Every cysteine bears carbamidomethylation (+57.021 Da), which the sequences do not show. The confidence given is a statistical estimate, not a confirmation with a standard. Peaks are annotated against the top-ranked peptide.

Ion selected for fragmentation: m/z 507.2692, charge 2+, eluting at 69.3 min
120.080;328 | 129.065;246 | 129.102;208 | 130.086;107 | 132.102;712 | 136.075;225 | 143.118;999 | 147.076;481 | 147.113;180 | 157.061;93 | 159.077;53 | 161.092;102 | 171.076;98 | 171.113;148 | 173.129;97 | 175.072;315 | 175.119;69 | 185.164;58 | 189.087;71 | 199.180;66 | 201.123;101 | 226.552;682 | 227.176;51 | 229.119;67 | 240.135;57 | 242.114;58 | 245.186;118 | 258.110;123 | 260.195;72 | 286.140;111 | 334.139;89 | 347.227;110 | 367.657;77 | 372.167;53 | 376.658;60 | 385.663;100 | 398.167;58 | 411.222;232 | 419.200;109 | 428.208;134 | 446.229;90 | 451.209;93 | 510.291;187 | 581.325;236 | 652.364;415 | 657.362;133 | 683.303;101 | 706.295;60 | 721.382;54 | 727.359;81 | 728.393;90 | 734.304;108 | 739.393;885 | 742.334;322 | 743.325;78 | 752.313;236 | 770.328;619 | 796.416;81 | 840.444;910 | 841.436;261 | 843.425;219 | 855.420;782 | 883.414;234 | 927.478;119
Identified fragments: Imm-F (120.080); y1-H2O (129.102); y1-NH3 (130.086); Imm-Y (136.075); a2 (143.118); y1 (147.113); b2 (171.113); y2 (260.195); b3 (286.140); internal DAF (334.139); y3 (347.227); y4 (510.291); y5 (657.362); y6 (728.393); y7 (843.425)
ID: GLDAFYSIK [very high, 99%]
Elemental formula: C48H72N10O14; Monoisotopic mass: 1012.5229 Da; Precursor error: +0.9 ppm; Cleavages seen: 7 of 8; From protein: Enolase (eno, A0ABX5QSN3); Residues: 422-430; Species: Fervidobacterium changbaicum; Observed mass: 1012.524 Da; Order taken from the database: G1-L2

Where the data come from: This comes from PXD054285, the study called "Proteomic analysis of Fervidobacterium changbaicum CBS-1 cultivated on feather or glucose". Organism of origin: Fervidobacterium changbaicum. Experimental condition: strain: CBS-1; genome: CP026721. Enzyme: trypsin. Data acquired on Orbitrap Exploris 480.